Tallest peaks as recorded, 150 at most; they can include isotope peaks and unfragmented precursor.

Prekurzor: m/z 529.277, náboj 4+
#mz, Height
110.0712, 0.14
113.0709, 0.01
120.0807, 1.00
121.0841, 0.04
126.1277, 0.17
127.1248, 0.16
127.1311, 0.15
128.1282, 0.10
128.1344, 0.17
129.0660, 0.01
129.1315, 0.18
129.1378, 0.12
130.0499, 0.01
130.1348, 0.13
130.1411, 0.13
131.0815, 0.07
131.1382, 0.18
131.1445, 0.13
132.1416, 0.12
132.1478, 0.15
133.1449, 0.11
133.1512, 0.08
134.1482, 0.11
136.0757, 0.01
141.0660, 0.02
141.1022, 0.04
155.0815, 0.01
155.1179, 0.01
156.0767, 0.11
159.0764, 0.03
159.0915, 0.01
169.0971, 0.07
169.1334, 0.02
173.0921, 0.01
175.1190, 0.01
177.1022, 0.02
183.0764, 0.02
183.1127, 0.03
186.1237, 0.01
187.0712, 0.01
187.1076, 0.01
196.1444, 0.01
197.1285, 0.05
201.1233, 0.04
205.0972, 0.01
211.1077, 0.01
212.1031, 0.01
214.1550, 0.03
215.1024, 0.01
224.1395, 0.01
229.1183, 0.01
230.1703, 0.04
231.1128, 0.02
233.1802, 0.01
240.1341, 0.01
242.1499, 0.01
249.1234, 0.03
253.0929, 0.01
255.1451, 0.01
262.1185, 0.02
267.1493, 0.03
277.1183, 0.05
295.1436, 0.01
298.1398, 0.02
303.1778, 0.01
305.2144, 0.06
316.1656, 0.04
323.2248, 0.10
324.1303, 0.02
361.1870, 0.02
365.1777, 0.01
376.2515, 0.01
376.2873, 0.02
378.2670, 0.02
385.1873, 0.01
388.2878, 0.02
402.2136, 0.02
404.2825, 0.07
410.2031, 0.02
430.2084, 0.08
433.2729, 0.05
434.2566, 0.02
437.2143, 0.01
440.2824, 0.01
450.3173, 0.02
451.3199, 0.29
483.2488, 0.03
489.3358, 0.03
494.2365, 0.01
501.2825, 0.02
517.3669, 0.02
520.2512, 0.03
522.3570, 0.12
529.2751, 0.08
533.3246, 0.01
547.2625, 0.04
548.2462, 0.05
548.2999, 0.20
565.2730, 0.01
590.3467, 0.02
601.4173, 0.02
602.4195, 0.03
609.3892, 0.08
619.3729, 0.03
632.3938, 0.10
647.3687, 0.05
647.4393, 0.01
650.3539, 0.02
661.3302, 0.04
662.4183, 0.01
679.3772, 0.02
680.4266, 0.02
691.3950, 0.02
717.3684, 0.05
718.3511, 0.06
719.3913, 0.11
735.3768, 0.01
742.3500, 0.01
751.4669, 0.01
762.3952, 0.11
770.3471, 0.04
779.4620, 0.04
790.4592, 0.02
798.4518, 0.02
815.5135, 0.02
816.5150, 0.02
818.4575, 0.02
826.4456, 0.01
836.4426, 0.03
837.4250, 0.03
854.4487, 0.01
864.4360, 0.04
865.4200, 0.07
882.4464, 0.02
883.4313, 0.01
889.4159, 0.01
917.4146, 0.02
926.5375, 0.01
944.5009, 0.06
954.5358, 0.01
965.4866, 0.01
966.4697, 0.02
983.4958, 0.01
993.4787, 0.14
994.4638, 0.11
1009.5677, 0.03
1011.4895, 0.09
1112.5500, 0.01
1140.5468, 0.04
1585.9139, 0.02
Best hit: QLADHLGFEFFEASAK(tmtpro), confident, 99%
PTMs: a TMTpro tag on K16; Formula: C92[13C]7H145N21[15N]2O28; Bond coverage: 9 of 15; Taxon: Rattus norvegicus
Peak annotations: 120.0807 [immonium F]; 451.3199 [y1+]; 129.1315 [tag reporter]; 131.1382 [tag reporter]; 126.1277 [tag reporter]; 128.1344 [tag reporter]; 127.1248 [tag reporter]; 132.1478 [tag reporter]; 127.1311 [tag reporter]; 110.0712 [immonium H]; 993.4787 [b9-H2O+]; 130.1348 [tag reporter]; 130.1411 [tag reporter]; 131.1445 [tag reporter]; 522.3570 [y2+]; 132.1416 [tag reporter]; 129.1378 [tag reporter]; 994.4638 [b9-NH3+]; 133.1449 [tag reporter]; 134.1482 [tag reporter]; 128.1282 [tag reporter]; 1011.4895 [b9+]; 609.3892 [y3+]; 133.1512 [tag reporter]; 529.2751 [parent++++]; 131.0815 [internal AS-CO]; 865.4200 [b8-NH3+]; 305.2144 [tag ion]; 718.3511 [b7-NH3+]; 548.2462 [b5-NH3+]; 277.1183 [internal FE]; 717.3684 [b7-H2O+]; 121.0841 [immonium F isotope]; 547.2625 [b5-H2O+]; 1140.5468 [b10-H2O+]; 661.3302 [b6-NH3+]; 864.4360 [b8-H2O+]; 214.1550 [a2+]; 267.1493 [internal FF-CO]; 159.0764 [internal AS]; 249.1234 [internal FE-CO]; 680.4266 [y4+]; 410.2031 [b4-H2O+]; 324.1303 [internal ADH]; 177.1022 [internal GF-CO]; 882.4464 [b8+]; 141.0660 [internal AS-H2O]; 565.2730 [b5+]; 662.4183 [y4-H2O+]; 735.3768 [b7+]; 983.4958 [a9+]; 437.2143 [internal LADH]; 253.0929 [internal DH]; 295.1436 [internal FF]; 205.0972 [internal GF]; 854.4487 [a8+]; 224.1395 [b2-H2O+]; 242.1499 [b2+]; 187.0712 [internal AD]

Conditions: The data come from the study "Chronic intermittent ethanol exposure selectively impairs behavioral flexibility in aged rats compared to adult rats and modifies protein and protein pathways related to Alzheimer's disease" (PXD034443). Derived from Rattus norvegicus. Recorded for this sample: material: hippocampus; time: young adult (8 weeks old at start); tmt mix: ethanol gavage and water gavage rats; fraction: 22. Proteins were cut into peptides with trypsin. Tandem mass spectra were obtained on Q Exactive HF.